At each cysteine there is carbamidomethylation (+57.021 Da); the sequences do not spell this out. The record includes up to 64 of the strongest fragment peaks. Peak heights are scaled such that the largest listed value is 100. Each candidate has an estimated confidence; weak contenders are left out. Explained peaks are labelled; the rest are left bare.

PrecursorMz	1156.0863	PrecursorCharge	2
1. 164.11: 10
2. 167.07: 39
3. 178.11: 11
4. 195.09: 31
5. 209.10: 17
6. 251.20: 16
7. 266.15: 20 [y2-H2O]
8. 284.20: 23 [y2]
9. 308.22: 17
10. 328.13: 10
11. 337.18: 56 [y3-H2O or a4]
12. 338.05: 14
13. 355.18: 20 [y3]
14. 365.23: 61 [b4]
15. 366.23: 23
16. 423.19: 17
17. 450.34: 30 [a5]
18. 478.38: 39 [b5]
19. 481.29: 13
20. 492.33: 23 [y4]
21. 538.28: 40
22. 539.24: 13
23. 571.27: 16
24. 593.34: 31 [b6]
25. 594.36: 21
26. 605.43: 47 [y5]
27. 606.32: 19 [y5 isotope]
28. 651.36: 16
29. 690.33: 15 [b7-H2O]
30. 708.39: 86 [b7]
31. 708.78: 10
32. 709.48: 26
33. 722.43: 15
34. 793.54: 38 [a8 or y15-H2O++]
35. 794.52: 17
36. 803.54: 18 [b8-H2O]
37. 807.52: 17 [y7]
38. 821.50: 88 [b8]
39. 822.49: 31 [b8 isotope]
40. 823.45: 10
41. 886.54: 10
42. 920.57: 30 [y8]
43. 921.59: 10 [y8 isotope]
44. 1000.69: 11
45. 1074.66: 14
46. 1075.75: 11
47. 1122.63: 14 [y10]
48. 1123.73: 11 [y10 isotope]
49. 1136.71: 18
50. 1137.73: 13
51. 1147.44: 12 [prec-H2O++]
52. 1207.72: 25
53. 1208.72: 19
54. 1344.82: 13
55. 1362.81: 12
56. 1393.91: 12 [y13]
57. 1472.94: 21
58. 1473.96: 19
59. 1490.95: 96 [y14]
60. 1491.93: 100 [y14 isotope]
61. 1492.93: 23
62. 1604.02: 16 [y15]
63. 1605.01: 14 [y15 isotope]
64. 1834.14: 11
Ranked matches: {"AVGHLDDLPGTLSDLSDLHAHK": "very high"}
PTMs: none
Calculated mass: 2310.1604 Da
Mass error: -1.0 ppm
Share of listed intensity explained: 61%
Cleavages seen: 13 of 21
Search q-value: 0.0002
Precursor neutral mass: 2310.158 Da
Order taken from the database: A1-H4, G10-L12, S13-D14, S16-D17, H21-K22

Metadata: Digestion was done with trypsin. Fragmentation used: HCD. Fragment tolerance: 0.5 m/z.